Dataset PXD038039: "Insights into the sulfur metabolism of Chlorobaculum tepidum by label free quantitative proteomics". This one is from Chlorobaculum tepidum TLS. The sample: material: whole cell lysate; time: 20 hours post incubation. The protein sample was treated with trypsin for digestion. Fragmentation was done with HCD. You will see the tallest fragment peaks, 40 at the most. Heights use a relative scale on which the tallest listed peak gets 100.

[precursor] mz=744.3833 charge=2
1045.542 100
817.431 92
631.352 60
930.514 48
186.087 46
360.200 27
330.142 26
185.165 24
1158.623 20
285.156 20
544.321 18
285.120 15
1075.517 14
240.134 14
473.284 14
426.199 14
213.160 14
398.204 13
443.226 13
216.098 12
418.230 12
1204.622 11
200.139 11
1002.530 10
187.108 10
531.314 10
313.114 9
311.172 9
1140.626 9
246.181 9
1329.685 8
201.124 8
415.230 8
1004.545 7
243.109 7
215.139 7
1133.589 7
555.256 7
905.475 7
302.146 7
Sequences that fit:
  SAGNIDLWSAIGQR [confident, 99%]
Formula: C64H102N20O21 | Explained intensity: 63% | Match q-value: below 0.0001 | Source protein: Nitroreductase domain-containing protein (CT0814, Q8KE76) | Position in protein: 57-70 | Order taken from the database: S1-A2, G12-R14
Peak assignments:
1045.542 100 (y9)
817.431 92 (y7)
631.352 60 (y6)
930.514 48 (y8)
186.087 46 (?)
360.200 27 (y3)
330.142 26 (b4)
185.165 24 (?)
1158.623 20 (y10)
285.156 20 (?)
544.321 18 (y5)
285.120 15 (?)
1075.517 14 (?)
240.134 14 (?)
473.284 14 (y4)
426.199 14 (b5-NH3)
213.160 14 (?)
398.204 13 (?)
443.226 13 (b5)
216.098 12 (b3)
418.230 12 (?)
1204.622 11 (?)
200.139 11 (?)
1002.530 10 (?)
187.108 10 (?)
531.314 10 (?)
313.114 9 (b4-NH3)
311.172 9 (?)
1140.626 9 (y10-H2O)
246.181 9 (?)
1329.685 8 (y12)
201.124 8 (?)
415.230 8 (a5)
1004.545 7 (?)
243.109 7 (int AGN)
215.139 7 (?)
1133.589 7 (?)
555.256 7 (?)
905.475 7 (?)
302.146 7 (a4)
Likely also present: ANVAEVM(ox)NIIGDVK, 2+, precursor 744.89. Ions: 186.09 -> b2; 246.18 -> y2; 285.16 -> b3; 418.23 -> y4; 531.31 -> y5; 905.48 -> y8; 1004.55 -> y9; 1133.59 -> y10; 1204.62 -> y11